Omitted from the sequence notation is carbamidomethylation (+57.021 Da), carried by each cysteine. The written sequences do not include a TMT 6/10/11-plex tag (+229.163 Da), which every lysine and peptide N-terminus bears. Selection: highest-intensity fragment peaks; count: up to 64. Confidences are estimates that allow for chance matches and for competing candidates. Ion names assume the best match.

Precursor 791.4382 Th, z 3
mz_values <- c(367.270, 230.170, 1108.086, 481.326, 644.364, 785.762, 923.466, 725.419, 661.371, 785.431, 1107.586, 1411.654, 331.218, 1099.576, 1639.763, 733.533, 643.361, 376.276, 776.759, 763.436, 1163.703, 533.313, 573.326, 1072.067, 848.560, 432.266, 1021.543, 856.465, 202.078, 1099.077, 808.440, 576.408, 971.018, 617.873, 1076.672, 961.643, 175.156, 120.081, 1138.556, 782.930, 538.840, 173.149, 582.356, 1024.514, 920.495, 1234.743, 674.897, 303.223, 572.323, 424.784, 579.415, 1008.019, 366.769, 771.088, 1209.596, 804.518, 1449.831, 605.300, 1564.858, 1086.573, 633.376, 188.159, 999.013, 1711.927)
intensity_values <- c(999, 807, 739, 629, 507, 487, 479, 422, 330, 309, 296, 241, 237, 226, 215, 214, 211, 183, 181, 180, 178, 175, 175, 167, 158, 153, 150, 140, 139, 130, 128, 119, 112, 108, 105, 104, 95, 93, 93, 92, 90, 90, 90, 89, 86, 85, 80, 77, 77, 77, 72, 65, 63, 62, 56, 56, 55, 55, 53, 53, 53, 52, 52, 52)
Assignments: 120.08 = immonium F, 230.17 = cleaved tag, 303.22 = a1, 331.22 = b1, 367.27 = y2++, 376.28 = y1, 424.78 = y3++, 432.27 = b2, 533.31 = b3, 538.84 = y5++, 582.36 = y6++, 617.87 = y7++, 633.38 = a4, 643.36 = b4-H2O, 661.37 = b4, 674.90 = y8++, 725.42 = y9++, 733.53 = y2, 782.93 = y10++, 785.43 = precursor-H2O+++, 785.76 = precursor-NH3+++, 808.44 = b5, 848.56 = y3, 856.47 = y11++, 920.50 = y12++, 923.47 = b6, 971.02 = y13++, 999.01 = b14++, 1021.54 = y14++, 1024.51 = b7, 1076.67 = y5, 1138.56 = b8, 1163.70 = y6, 1209.60 = b9, 1234.74 = y7, 1449.83 = y9, 1564.86 = y10, 1639.76 = b13, 1711.93 = y11
Likeliest peptide: TTTQFDTNASEVDKK - 0.99
Modifications: only the fixed ones
Formula: C94[13C]12H173N22[15N]3O35
Precursor error: +3.7 ppm
Intensity explained: 62%
Bond coverage: 13 of 14
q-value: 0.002
Precursor neutral mass: 2371.293 Da

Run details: The biological source of the sample is Chryseobacterium sp. P567. Sample conditions: strain: WX1; material: cells; time: 24 h; medium: doxycycline degradation medium. The enzyme used for digestion was trypsin. Recorded with HCD fragmentation (instrument: Orbitrap Exploris 480).